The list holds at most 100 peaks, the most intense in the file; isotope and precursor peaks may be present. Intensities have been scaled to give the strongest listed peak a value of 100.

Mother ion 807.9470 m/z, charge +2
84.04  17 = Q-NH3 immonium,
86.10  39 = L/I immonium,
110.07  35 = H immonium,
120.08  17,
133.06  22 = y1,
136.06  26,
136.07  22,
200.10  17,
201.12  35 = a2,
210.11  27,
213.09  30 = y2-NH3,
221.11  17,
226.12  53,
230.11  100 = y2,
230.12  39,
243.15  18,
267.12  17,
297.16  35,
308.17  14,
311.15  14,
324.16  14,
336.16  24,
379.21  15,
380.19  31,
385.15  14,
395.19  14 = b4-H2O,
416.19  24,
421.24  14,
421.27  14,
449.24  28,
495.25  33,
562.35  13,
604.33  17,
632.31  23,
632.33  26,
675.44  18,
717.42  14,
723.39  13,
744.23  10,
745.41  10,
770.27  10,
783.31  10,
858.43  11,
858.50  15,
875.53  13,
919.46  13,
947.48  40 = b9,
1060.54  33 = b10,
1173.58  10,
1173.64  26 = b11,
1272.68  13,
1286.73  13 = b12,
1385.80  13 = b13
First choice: DISPQAPTHILIVPN (65%)

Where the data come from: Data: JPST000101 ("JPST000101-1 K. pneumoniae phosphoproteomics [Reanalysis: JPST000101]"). The sample derives from Klebsiella pneumoniae. Sample conditions: extract: phosphopeptide enrichment. The protease used was trypsin. MS/MS acquired on TripleTOF 5600.